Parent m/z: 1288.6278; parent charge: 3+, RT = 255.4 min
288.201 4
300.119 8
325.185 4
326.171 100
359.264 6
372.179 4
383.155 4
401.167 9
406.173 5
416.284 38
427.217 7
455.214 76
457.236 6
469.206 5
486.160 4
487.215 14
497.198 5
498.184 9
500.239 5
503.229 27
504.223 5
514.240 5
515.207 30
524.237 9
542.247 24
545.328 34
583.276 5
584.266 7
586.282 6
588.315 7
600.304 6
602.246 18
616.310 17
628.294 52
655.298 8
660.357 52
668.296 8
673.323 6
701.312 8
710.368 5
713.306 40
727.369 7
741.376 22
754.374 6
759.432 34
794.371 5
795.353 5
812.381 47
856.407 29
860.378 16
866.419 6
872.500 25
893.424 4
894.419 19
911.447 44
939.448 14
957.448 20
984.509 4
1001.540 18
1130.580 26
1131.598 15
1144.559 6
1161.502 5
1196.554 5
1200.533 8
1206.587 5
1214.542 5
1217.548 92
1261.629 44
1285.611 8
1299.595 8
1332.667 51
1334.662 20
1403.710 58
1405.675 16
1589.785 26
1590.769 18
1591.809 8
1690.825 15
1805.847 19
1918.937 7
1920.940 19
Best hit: [+42.0106]-DLFPKDDKGNAIGGKATFLDAWEAMEELVDEGLVK (prob. 0.90)
Modifications: acetylation on the N-terminus
Formula: C173H267N41O57S
Error: -9.3 ppm
Protein's organism: Homo sapiens
Residues whose order the peaks leave open: D1-G9, N10-E23, L33-K35
Peak labels: 1403.710: y26^2; 660.357: y6; 1332.667: y12; 1261.629: y11; 416.284: y4; 759.432: y7; 545.328: y5; 1130.580: y10; 872.500: y8; 1001.540: y9; 401.167: int. VDEG; 359.264: y3; 984.509: y9-17

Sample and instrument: The sample derives from Homo sapiens. Fragment ions were generated by HCD.